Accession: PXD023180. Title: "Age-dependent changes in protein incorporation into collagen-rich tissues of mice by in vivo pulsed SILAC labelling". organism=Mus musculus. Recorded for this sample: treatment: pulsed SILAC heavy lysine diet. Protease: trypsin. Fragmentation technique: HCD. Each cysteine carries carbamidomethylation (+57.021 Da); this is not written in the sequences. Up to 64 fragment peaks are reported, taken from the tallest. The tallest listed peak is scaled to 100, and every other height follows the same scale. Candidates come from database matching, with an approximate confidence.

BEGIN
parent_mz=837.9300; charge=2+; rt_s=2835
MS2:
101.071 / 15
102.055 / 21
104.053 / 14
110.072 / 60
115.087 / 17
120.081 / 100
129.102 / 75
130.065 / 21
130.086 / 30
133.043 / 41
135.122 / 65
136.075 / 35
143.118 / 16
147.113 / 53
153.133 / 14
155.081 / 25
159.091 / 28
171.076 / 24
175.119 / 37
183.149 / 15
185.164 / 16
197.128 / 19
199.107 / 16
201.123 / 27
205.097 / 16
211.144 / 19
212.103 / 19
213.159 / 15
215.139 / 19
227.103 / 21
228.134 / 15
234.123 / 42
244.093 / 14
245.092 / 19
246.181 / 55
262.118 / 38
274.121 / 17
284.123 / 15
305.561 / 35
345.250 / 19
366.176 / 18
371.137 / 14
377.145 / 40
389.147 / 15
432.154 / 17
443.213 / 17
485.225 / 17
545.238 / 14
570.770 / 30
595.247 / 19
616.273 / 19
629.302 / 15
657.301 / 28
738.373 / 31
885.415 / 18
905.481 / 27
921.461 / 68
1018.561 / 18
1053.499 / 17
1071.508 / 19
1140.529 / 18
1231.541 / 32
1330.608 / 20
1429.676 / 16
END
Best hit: FGISDHIDSVCVVVK (confidence 99%)
Formula: C74H119N19O23S
Calculated monoisotopic mass: 1673.8447 Da
Error: +0.5 ppm
Explained intensity: 42%
Backbone bonds with an ion: 9 of 14
Organism: Mus musculus
Measured neutral mass: 1673.845 Da
Peak annotations: y1 (147.113) | y2 (246.181) | y3 (345.250) | y8 (905.481) | y9 (1018.561) | b2 (205.097) | b6 (657.301) | b8 (885.415) | b8++ (443.213) | b10 (1071.508) | b11 (1231.541) | b11++ (616.273) | b12 (1330.608) | b13 (1429.676) | y1-H2O (129.102) | y1-NH3 (130.086) | b10-H2O (1053.499) | a6 (629.302) | int(DHI) (366.176) | imm. H (110.072) | imm. F (120.081) | imm. C(cam) (133.043)